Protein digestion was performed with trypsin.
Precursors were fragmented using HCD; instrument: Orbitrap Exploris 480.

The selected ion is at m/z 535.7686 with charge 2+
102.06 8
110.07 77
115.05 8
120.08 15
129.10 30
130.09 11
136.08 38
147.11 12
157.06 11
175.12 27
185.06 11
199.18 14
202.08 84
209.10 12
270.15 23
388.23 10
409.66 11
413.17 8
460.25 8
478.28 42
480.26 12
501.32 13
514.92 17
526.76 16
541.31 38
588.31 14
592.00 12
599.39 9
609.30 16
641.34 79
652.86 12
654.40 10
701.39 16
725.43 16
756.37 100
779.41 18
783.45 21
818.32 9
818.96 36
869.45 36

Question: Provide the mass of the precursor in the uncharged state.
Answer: (m/z − 1.00728) × 2 = 1069.523 Da.

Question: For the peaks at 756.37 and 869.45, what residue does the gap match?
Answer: Gap: 113.08 | Match: leucine or isoleucine (L/I) | Residue mass: 113.08

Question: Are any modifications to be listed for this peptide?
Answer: The answer is no.

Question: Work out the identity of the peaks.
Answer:
120.08 → immonium F
136.08 → immonium Y
175.12 → y1
185.06 → b2-NH3
202.08 → b2
413.17 → b4-NH3
478.28 → y4
526.76 → precursor-H2O^2+
641.34 → y5
756.37 → y6
869.45 → y7

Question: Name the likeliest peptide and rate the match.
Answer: SNIDYGVFR (prob. 99%)